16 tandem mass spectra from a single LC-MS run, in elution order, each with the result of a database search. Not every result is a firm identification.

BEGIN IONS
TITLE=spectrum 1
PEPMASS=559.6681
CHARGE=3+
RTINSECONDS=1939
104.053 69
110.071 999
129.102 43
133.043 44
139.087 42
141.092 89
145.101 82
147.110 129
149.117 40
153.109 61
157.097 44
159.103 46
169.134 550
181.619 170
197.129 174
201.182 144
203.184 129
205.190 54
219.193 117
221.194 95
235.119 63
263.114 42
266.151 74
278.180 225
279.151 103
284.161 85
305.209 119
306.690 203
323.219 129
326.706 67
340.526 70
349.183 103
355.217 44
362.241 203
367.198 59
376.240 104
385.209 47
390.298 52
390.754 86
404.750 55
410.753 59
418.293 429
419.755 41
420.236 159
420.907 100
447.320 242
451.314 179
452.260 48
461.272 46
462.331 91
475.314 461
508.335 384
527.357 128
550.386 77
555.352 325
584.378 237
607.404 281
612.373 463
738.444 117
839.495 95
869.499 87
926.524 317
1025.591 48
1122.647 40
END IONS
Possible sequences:
#1 [iTRAQ8plex]-IHPVSTM[Carbamidomethyl]VK[iTRAQ8plex] - 70%
Marked peaks: 451.31 (y1), 550.39 (y2), 738.44 (y3), 839.50 (y4), 926.52 (y5), 1025.59 (y6), 1122.65 (y7), 418.29 (b1), 555.35 (b2), 278.18 (b2(2+)), 326.71 (b3(2+)), 376.24 (b4(2+)), 419.76 (b5(2+)), 410.75 (b5-H2O(2+)), 461.27 (b6-H2O(2+)), 390.30 (a1), 527.36 (a2), 266.15 (PVS-H2O internal), 284.16 (PVS internal), 385.21 (PVST internal), 104.05 (Imm-M), 110.07 (Imm-H), 305.21 (tag ion)

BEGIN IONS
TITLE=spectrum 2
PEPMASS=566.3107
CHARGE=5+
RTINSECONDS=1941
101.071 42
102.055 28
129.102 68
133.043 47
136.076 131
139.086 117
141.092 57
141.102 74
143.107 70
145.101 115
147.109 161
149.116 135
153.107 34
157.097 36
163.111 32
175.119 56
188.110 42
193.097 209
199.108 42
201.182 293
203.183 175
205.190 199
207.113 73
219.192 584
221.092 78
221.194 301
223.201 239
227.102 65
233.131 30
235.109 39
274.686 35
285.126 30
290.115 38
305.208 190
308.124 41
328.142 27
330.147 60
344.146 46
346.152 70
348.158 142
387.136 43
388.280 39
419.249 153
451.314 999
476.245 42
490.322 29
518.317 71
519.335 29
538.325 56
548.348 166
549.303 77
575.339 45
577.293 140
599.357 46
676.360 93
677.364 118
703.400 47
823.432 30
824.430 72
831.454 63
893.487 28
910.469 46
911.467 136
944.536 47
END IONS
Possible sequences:
#1 [iTRAQ8plex]-NVGQQLPEC[Carbamidomethyl]EAVC[Carbamidomethyl]GK[iTRAQ8plex]PK[iTRAQ8plex] at M+1 - 99%
Marked peaks: 451.31 (y1), 274.69 (y2(2+)), 599.36 (y5(2+)), 419.25 (b1), 518.32 (b2), 575.34 (b3), 703.40 (b4), 831.45 (b5), 944.54 (b6), 490.32 (a2), 101.07 (Imm-Q), 102.06 (Imm-E), 133.04 (Imm-C(cam)), 305.21 (tag ion)

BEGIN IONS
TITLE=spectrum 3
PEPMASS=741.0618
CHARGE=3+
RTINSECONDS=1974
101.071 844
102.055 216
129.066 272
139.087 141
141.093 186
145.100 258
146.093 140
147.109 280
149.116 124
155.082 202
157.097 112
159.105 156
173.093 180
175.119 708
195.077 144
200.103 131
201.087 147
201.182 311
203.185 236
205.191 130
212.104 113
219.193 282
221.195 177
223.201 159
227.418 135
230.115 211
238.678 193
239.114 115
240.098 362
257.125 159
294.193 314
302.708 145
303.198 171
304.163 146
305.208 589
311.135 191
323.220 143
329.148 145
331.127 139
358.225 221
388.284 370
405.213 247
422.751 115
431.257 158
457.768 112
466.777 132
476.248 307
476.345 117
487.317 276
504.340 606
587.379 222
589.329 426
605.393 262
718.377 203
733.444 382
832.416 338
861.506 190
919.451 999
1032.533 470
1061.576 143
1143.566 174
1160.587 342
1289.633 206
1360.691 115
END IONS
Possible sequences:
#1 K[iTRAQ8plex]ATQQAEQLSNELATER - 95%
#2 [iTRAQ8plex]-KATQQAEQLSNELATER - 5%
Marked peaks (first sequence): 175.12 (y1), 304.16 (y2), 405.21 (y3), 476.25 (y4), 589.33 (y5), 718.38 (y6), 832.42 (y7), 919.45 (y8), 1032.53 (y9), 1160.59 (y10), 1289.63 (y11), 1360.69 (y12), 504.34 (b2), 605.39 (b3), 303.20 (b3(2+)), 733.44 (b4), 861.51 (b5), 431.26 (b5(2+)), 466.78 (b6(2+)), 1061.58 (b7), 230.12 (y4-NH3(2+)), 1143.57 (y10-NH3), 487.32 (b2-NH3), 587.38 (b3-H2O), 294.19 (b3-H2O(2+)), 358.23 (b4-H2O(2+)), 422.75 (b5-NH3(2+)), 457.77 (b6-H2O(2+)), 476.35 (a2), 155.08 (AT-H2O internal), 173.09 (AT internal), 200.10 (QA internal), 201.09 (AE internal), 257.13 (QQ internal), 311.14 (QAE-H2O internal), 329.15 (QAE internal), 331.13 (SNE internal), 101.07 (Imm-Q), 102.06 (Imm-E)

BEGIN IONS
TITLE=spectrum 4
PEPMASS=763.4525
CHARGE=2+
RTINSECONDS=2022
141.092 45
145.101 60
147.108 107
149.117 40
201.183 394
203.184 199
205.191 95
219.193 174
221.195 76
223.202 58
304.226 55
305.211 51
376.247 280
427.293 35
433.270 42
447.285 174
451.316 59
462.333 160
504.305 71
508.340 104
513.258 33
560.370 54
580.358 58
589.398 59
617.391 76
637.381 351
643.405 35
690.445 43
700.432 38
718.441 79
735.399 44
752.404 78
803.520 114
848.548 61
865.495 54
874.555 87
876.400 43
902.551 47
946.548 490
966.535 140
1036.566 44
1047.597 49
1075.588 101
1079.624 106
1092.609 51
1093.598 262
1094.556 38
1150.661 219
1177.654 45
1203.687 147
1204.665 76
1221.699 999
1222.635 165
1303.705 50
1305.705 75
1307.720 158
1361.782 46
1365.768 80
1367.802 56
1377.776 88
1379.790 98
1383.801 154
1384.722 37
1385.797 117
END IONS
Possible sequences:
#1 [iTRAQ8plex]-AALTID[Carbamidomethyl]EK[iTRAQ8plex] - 65%
#2 [iTRAQ8plex]-AALTIDE[Carbamidomethyl]K[iTRAQ8plex] - 10%
Marked peaks (first sequence): 451.32 (y1), 580.36 (y2), 752.40 (y3), 865.50 (y4), 966.54 (y5), 1079.62 (y6), 1150.66 (y7), 376.25 (b1), 447.29 (b2), 560.37 (b3), 946.55 (b6), 1075.59 (b7), 643.41 (b4-H2O), 1047.60 (a7), 305.21 (tag ion)

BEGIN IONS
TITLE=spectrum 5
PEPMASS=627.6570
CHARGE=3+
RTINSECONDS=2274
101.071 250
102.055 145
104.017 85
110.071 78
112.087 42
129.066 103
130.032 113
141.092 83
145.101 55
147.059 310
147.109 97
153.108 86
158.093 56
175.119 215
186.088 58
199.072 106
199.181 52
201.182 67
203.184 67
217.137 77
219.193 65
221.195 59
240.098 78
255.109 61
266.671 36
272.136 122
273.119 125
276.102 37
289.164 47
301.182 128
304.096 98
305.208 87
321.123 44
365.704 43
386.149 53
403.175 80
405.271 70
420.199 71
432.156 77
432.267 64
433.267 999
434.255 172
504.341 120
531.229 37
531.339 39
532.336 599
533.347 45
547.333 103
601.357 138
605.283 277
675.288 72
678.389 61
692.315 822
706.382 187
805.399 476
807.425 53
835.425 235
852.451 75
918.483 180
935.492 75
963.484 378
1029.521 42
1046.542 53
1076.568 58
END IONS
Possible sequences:
#1 [iTRAQ8plex]-QVC[Propionamide]EQLISGQMNR - 90%
Marked peaks: 175.12 (y1), 289.16 (y2), 420.20 (y3), 605.28 (y5), 692.32 (y6), 805.40 (y7), 918.48 (y8), 1046.54 (y9), 433.27 (b1), 532.34 (b2), 706.38 (b3), 835.43 (b4), 963.48 (b5), 1076.57 (b6), 158.09 (y1-NH3), 272.14 (y2-NH3), 403.18 (y3-NH3), 531.23 (y4-NH3), 675.29 (y6-NH3), 1029.52 (y9-NH3), 405.27 (a1), 504.34 (a2), 678.39 (a3), 935.49 (a5), 186.09 (GQ internal), 255.11 (SGQ-H2O internal), 273.12 (SGQ internal), 276.10 (C[Propionamide]E-CO internal), 304.10 (C[Propionamide]E internal), 432.16 (C[Propionamide]EQ internal), 101.07 (Imm-Q), 102.06 (Imm-E), 112.09 (Imm-R-NH3)

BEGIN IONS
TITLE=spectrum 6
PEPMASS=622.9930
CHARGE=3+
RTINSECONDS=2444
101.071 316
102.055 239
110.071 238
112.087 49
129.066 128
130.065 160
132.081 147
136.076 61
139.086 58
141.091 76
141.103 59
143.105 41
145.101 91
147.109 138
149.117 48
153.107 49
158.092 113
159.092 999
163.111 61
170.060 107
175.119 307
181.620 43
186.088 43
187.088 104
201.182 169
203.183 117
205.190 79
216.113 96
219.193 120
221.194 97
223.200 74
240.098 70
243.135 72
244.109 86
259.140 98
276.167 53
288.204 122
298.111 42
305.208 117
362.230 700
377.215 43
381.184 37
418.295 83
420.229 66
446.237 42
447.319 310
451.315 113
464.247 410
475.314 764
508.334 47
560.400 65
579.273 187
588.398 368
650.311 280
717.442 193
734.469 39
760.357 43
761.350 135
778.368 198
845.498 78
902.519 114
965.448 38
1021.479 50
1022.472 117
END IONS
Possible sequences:
#1 [iTRAQ8plex]-GILEQGWQADSTTR at M+1 - 99%
Marked peaks: 175.12 (y1), 276.17 (y2), 377.22 (y3), 464.25 (y4), 579.27 (y5), 650.31 (y6), 778.37 (y7), 1021.48 (y9), 362.23 (b1), 475.31 (b2), 588.40 (b3), 717.44 (b4), 845.50 (b5), 902.52 (b6), 158.09 (y1-NH3), 259.14 (y2-NH3), 446.24 (y4-H2O), 760.36 (y7-H2O), 761.35 (y7-NH3), 447.32 (a2), 560.40 (a3), 186.09 (QG internal), 216.11 (GW-CO internal), 243.14 (LE internal), 244.11 (GW internal), 101.07 (Imm-Q), 102.06 (Imm-E), 112.09 (Imm-R-NH3), 159.09 (Imm-W)

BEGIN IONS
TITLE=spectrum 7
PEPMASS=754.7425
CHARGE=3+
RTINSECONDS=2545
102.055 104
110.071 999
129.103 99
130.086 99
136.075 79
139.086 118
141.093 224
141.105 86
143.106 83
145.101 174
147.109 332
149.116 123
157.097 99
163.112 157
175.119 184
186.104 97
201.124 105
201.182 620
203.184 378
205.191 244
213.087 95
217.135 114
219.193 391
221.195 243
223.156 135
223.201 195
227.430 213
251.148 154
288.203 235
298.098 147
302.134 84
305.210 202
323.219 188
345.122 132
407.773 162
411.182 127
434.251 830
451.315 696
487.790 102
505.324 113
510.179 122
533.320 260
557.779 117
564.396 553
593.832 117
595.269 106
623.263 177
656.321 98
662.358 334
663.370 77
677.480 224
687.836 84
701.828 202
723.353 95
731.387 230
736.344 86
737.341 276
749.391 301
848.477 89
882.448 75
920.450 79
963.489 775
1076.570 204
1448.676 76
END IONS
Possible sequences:
#1 [iTRAQ8plex]-EVESVDLPN[Deamidated]C[Carbamidomethyl]HLIK[iTRAQ8plex] - 90%
Marked peaks: 451.32 (y1), 564.40 (y2), 677.48 (y3), 407.77 (y4(2+)), 487.79 (y5(2+)), 593.83 (y7(2+)), 434.25 (b1), 533.32 (b2), 662.36 (b3), 749.39 (b4), 963.49 (b6), 1076.57 (b7), 1448.68 (b10), 731.39 (b4-H2O), 505.32 (a2), 213.09 (PN[Deamidated] internal), 223.16 (HL-CO internal), 251.15 (HL internal), 302.13 (SVD internal), 736.34 (PN[Deamidated]C[Carbamidomethyl]HLI internal), 102.06 (Imm-E), 110.07 (Imm-H), 305.21 (tag ion)

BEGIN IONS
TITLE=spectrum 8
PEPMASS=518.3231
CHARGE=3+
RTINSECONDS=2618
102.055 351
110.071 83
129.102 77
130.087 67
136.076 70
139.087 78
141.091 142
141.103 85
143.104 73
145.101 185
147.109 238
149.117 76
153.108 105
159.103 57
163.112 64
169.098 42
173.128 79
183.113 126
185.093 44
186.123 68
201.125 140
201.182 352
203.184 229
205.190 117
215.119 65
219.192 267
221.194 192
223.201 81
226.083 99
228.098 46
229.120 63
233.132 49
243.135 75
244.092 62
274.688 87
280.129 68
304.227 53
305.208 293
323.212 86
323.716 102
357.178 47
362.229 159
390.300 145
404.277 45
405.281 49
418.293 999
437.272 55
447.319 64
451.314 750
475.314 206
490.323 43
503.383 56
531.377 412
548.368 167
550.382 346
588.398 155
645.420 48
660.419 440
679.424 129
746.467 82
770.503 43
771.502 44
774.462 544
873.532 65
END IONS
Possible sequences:
#1 [iTRAQ8plex]-ILENVEVK[iTRAQ8plex] at M+1 - 99%
Marked peaks: 451.31 (y1), 550.38 (y2), 679.42 (y3), 418.29 (b1), 531.38 (b2), 660.42 (b3), 774.46 (b4), 873.53 (b5), 390.30 (a1), 503.38 (a2), 746.47 (a4), 102.06 (Imm-E), 305.21 (tag ion)

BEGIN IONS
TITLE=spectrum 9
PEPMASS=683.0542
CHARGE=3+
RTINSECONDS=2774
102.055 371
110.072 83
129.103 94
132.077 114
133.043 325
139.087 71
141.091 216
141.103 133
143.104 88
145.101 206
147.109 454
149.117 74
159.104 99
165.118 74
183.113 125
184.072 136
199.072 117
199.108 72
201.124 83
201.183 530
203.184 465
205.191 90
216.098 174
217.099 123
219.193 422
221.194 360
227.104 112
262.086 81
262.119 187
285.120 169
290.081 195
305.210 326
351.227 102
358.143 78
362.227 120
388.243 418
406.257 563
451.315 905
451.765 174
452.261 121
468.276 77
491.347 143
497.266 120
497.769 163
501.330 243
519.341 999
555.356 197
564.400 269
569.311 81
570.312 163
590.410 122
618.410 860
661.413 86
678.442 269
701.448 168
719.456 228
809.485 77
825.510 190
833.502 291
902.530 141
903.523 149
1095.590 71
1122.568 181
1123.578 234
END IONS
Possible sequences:
#1 [iTRAQ8plex]-TIVTNC[Carbamidomethyl]EVFNLK[iTRAQ8plex] at M+1 - 99%
Marked peaks: 451.32 (y1), 564.40 (y2), 678.44 (y3), 825.51 (y4), 406.26 (b1), 519.34 (b2), 618.41 (b3), 719.46 (b4), 833.50 (b5), 1122.57 (b7), 661.41 (y3-NH3), 501.33 (b2-H2O), 701.45 (b4-H2O), 491.35 (a2), 590.41 (a3), 102.06 (Imm-E), 133.04 (Imm-C(cam)), 305.21 (tag ion), 1123.58 (b7 isotope)

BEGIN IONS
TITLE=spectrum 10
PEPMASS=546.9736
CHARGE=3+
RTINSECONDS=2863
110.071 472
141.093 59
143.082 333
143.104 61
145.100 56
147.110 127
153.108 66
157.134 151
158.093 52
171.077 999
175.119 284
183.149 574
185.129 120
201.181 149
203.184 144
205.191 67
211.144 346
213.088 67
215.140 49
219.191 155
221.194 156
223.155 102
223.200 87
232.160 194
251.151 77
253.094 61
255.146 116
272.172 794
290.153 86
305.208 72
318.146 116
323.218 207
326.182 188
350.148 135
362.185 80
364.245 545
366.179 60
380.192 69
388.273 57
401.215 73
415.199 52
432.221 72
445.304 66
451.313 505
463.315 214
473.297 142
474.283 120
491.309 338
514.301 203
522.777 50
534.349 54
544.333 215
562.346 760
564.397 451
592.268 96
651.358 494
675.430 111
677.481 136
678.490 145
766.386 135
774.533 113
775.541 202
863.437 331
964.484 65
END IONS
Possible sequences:
#1 [iTRAQ8plex]-SVAITPDHLEPR - 99%
Marked peaks: 175.12 (y1), 272.17 (y2), 401.22 (y3), 514.30 (y4), 651.36 (y5), 326.18 (y5(2+)), 766.39 (y6), 863.44 (y7), 432.22 (y7(2+)), 964.48 (y8), 491.31 (b2), 562.35 (b3), 675.43 (b4), 158.09 (y1-NH3), 255.15 (y2-NH3), 473.30 (b2-H2O), 364.25 (a1), 463.32 (a2), 157.13 (AI-CO internal), 185.13 (AI internal), 213.09 (PD internal), 215.14 (IT internal), 223.16 (HL-CO internal), 251.15 (HL internal), 253.09 (DH internal), 350.15 (PDH internal), 362.19 (HLE-H2O internal), 366.18 (DHL internal), 380.19 (HLE internal), 592.27 (PDHLE internal), 110.07 (Imm-H)

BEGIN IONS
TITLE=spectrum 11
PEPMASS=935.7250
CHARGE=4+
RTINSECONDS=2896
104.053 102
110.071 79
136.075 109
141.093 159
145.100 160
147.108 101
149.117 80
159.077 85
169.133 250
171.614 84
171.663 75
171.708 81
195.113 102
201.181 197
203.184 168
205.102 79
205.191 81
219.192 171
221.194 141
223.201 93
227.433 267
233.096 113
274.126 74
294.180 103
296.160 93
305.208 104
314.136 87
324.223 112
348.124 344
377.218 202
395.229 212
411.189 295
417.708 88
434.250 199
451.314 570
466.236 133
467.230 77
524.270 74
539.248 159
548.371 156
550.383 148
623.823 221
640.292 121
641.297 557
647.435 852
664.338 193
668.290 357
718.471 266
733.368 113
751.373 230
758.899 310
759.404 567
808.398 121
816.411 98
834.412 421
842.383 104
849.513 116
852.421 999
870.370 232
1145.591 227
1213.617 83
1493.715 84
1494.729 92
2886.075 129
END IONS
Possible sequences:
#1 [iTRAQ8plex]-ETESTPPVTMDLASAEGTVPPTDQEMAPVK[iTRAQ8plex] at M+3 - 90%
Marked peaks: 451.31 (y1), 550.38 (y2), 647.44 (y3), 324.22 (y3(2+)), 718.47 (y4), 849.51 (y5), 758.90 (y11(2+)), 434.25 (b1), 664.34 (b3), 751.37 (b4), 852.42 (b5), 1145.59 (b8), 733.37 (b4-H2O), 834.41 (b5-H2O), 294.18 (PPV internal), 296.16 (TPP internal), 395.23 (TPPV internal), 641.30 (PPVTMD internal), 104.05 (Imm-M), 759.40 (y11(2+) isotope)

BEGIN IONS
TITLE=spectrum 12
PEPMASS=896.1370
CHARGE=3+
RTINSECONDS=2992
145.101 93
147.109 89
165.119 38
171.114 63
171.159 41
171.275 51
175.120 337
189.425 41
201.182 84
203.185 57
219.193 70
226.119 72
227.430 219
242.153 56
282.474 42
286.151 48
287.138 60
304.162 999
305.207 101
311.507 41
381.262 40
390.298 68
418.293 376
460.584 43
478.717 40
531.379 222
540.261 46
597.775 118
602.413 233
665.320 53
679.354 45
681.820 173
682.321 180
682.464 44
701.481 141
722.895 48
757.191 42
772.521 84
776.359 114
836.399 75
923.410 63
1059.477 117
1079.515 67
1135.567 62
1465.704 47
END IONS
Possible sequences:
#1 [iTRAQ8plex]-LLAVAATAPPDAPN[Deamidated]REEVFDER - 99%
Marked peaks: 175.12 (y1), 304.16 (y2), 665.32 (y5), 923.41 (y7), 1079.52 (y8), 540.26 (y8(2+)), 597.78 (y9(2+)), 681.82 (y11(2+)), 836.40 (y14(2+)), 418.29 (b1), 531.38 (b2), 602.41 (b3), 701.48 (b4), 772.52 (b5), 286.15 (y2-H2O), 287.14 (y2-NH3), 776.36 (y6-H2O), 390.30 (a1), 171.11 (AV internal), 682.32 (y11(2+) isotope)

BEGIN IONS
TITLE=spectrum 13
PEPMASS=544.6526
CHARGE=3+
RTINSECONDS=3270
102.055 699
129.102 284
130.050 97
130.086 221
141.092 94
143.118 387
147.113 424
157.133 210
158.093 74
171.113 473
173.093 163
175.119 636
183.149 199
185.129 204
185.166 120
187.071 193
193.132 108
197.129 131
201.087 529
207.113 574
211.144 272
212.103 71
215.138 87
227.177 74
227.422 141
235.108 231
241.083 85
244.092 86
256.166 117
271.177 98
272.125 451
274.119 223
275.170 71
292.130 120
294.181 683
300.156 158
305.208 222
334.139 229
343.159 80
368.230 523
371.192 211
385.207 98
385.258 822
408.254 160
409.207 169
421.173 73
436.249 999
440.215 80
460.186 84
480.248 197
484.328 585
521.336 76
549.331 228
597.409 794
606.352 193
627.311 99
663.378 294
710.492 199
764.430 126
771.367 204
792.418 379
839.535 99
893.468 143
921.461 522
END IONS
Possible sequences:
#1 [iTRAQ8plex]-MLGGEEILVPLR at M+1 - 99%
Marked peaks: 175.12 (y1), 385.26 (y3), 193.13 (y3(2+)), 484.33 (y4), 597.41 (y5), 710.49 (y6), 839.54 (y7), 436.25 (b1), 549.33 (b2), 606.35 (b3), 663.38 (b4), 792.42 (b5), 921.46 (b6), 158.09 (y1-NH3), 271.18 (y2-NH3), 368.23 (y3-NH3), 408.25 (a1), 521.34 (a2), 764.43 (a5), 893.47 (a6), 143.12 (LG-CO internal), 171.11 (LG internal), 183.15 (PL-CO internal), 187.07 (GE internal), 197.13 (VP internal), 211.14 (PL internal), 227.18 (IL internal), 244.09 (GGE internal), 102.06 (Imm-E)

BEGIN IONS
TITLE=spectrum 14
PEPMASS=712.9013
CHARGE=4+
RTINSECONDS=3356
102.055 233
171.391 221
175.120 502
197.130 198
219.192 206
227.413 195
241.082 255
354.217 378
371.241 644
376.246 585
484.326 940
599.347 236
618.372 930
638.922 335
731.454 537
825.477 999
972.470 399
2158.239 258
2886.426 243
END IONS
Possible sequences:
#1 [iTRAQ8plex]-ALELLK[iTRAQ8plex]EEDLIEEDDIPVR at M+1 - 99%
Marked peaks: 175.12 (y1), 371.24 (y3), 484.33 (y4), 599.35 (y5), 972.47 (y8), 376.25 (b1), 618.37 (b3), 731.45 (b4), 638.92 (b6(2+)), 825.48 (b9(2+)), 354.22 (y3-NH3), 102.06 (Imm-E)

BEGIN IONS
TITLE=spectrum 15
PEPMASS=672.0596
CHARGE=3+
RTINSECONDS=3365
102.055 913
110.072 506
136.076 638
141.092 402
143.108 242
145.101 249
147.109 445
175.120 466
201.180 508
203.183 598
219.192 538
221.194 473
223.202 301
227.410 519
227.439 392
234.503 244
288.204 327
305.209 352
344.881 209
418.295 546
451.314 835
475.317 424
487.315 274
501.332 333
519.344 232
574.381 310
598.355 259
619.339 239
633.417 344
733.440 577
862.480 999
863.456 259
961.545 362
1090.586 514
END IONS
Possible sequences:
#1 [iTRAQ8plex]-ITVDEVELLVM[Oxidation]K[iTRAQ8plex] at M+1 - 99%
Marked peaks: 451.31 (y1), 598.36 (y2), 418.30 (b1), 519.34 (b2), 733.44 (b4), 862.48 (b5), 961.55 (b6), 1090.59 (b7), 633.42 (y3-CH4SO), 501.33 (b2-H2O), 102.06 (Imm-E)

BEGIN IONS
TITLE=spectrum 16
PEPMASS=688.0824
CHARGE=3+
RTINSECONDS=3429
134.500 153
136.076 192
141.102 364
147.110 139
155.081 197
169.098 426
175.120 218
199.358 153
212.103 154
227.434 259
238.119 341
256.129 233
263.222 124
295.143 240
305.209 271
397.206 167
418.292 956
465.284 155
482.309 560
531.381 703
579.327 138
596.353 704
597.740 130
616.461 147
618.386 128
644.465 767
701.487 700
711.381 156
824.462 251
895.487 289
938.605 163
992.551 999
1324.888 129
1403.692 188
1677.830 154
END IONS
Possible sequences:
#1 [iTRAQ8plex]-ILLGPGTLPALDNPPIR at M+1 - 99%
Marked peaks: 175.12 (y1), 482.31 (y4), 596.35 (y5), 711.38 (y6), 824.46 (y7), 992.55 (y9), 418.29 (b1), 531.38 (b2), 644.47 (b3), 701.49 (b4), 465.28 (y4-NH3), 579.33 (y5-NH3), 938.61 (b7-H2O), 141.10 (PA-CO internal), 155.08 (GP internal), 169.10 (PA internal), 212.10 (NP internal), 238.12 (PGT-H2O internal), 256.13 (PGT internal), 397.21 (PALD internal)

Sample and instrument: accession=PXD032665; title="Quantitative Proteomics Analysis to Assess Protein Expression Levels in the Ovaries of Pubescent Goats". The specimen is from Capra hircus. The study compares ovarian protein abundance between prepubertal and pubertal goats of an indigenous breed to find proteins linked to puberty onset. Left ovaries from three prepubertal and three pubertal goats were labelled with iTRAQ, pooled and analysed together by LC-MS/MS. Experimental condition: strain: Anhui white goat; material: ovary; itraq mix: prepubertal and pubertal ovaries. Digestion protease: trypsin. Instrument = Q Exactive HF.